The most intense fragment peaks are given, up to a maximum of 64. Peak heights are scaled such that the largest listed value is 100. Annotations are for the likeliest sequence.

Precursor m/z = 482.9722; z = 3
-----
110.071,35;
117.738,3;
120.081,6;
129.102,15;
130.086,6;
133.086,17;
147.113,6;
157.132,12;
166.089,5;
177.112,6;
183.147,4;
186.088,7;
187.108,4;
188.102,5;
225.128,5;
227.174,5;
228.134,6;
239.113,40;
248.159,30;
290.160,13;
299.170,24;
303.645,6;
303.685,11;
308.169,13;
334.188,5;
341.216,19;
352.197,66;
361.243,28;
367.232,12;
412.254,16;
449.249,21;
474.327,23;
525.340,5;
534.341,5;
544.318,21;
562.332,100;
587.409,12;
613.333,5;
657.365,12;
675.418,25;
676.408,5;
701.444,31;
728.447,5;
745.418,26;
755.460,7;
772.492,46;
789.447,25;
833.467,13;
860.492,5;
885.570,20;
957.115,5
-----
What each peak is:
147.113,y1
248.159,y2
361.243,y3
474.327,y4
587.409,y5
701.444,y6
772.492,y7
885.570,y8
239.113,b2
352.197,b3
449.249,b4
225.128,b4++
562.332,b5
675.418,b6
860.492,b8
129.102,y1-H2O
130.086,y1-NH3
755.460,y7-NH3
334.188,b3-H2O
544.318,b5-H2O
728.447,b7-H2O
534.341,a5
186.088,internal AN
227.174,internal IL
228.134,internal NL
299.170,internal LAN
341.216,internal NLL
412.254,internal ILAN
110.071,immonium H
Match: HTLPILANLLITK (0.99)
Elemental formula: C68H119N17O17
Mass error: -1.5 ppm
Share of listed intensity explained: 75%
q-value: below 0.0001
Order not shown by the fragments: H1-T2

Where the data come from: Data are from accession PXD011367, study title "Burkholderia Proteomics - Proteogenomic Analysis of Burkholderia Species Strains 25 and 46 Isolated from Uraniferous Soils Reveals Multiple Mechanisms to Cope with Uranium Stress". Sampled organism(s): Burkholderia sp. H5.7(2011). Experimental condition: strain: SRS-46; genome: SAMN08567954; material: cells; treatment: uranyl nitrate; dose: 1000 µM uranium; time: 1 day; medium: 4 M medium with 0.04% yeast extract. Cleavage enzyme: trypsin. Instrument used: Q Exactive.